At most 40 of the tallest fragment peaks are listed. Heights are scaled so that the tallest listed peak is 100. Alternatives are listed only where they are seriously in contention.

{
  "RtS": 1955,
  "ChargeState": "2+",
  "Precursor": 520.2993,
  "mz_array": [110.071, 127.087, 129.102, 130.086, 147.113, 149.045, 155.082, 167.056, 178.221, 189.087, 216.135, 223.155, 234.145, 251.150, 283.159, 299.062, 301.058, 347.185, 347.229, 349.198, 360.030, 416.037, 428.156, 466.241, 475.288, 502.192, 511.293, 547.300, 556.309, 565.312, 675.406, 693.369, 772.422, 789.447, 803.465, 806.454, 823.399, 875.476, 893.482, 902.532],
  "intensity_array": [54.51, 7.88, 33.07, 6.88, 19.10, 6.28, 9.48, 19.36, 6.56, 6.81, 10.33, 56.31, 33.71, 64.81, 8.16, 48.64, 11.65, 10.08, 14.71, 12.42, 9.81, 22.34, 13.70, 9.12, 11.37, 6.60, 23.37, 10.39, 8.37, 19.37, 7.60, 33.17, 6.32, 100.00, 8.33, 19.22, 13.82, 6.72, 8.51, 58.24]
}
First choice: HLNTVQLSK (99%)
Mods: none; Calculated mass: 1038.5822 Da; Error: +1.8 ppm; Bond coverage: 8 of 8; From protein: GPI ethanolamine phosphate transferase 2, catalytic subunit (PIGG, Q5H8A4); Residues: 352-360; Species: Homo sapiens; Precursor neutral mass: 1038.584 Da; Residues whose order the peaks leave open: none
Explained peaks: 110.071 [H immonium] | 129.102 [y1-H2O+] | 130.086 [y1-NH3+] | 147.113 [y1+] | 216.135 [y2-H2O+] | 223.155 [a2+] | 234.145 [y2+] | 251.150 [b2+] | 283.159 [b5++] | 347.185 [b6++] | 347.229 [y3+] | 466.241 [b4+] | 475.288 [y4+] | 511.293 [precursor-H2O++] | 547.300 [b5-H2O+] | 565.312 [b5+] | 675.406 [y6+] | 693.369 [b6+] | 772.422 [y7-NH3+] | 789.447 [y7+] | 806.454 [b7+] | 875.476 [b8-H2O+] | 893.482 [b8+] | 902.532 [y8+]

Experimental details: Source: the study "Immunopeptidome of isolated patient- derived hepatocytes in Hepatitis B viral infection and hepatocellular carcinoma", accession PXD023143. The sample comes from Homo sapiens. The sample: extract: HLA-I bound peptides (immunoprecipitation). No protease digestion was performed before the peptides were measured. Fragment spectra were generated by HCD and measured on Orbitrap Fusion Lumos.